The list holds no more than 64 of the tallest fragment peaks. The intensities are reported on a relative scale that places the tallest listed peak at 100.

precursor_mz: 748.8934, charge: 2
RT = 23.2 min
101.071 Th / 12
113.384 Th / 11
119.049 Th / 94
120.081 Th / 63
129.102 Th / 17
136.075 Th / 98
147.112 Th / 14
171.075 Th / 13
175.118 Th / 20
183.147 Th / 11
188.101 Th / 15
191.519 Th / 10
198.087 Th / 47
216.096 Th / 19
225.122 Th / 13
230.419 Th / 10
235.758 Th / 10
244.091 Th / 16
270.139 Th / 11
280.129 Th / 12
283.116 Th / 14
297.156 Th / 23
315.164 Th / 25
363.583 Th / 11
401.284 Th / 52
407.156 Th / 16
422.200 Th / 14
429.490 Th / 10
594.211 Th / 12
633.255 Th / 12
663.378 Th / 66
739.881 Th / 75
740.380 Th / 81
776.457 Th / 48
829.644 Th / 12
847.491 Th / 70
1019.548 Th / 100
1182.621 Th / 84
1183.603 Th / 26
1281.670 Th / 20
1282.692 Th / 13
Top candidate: QSVYD(cam)AIFDLIR (strong)
PTMs: carbamidomethylation on D5 | Elemental formula: C68H105N17O21 | Protein match: Enoyl-[acyl-carrier-protein] reductase, mitochondrial (mecr, Q54YT4) | Protein's organism: Dictyostelium discoideum
Matched peaks: y1 175.118, y3 401.284, y5 663.378, y6 776.457, y7 847.491, y8 1019.548, y9 1182.621, y10 1281.670, b2 216.096, b3 315.164, b2-18 198.087, b3-18 297.156, b5-17 633.255, a1 101.071, a2 188.101, p-18^2 739.881, p-17^2 740.380, int(D(cam)A) 244.091, int(YD(cam)A) 407.156, imm(F) 120.081, imm(Y) 136.075

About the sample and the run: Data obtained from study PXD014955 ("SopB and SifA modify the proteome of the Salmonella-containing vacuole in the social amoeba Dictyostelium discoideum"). Organisms in this study: Dictyostelium discoideum and Salmonella enterica subsp. enterica serovar Typhimurium str. 14028S. The sample: fraction: gel slice 7. The proteins underwent trypsin digestion. Precursors were fragmented using HCD; instrument: Q Exactive.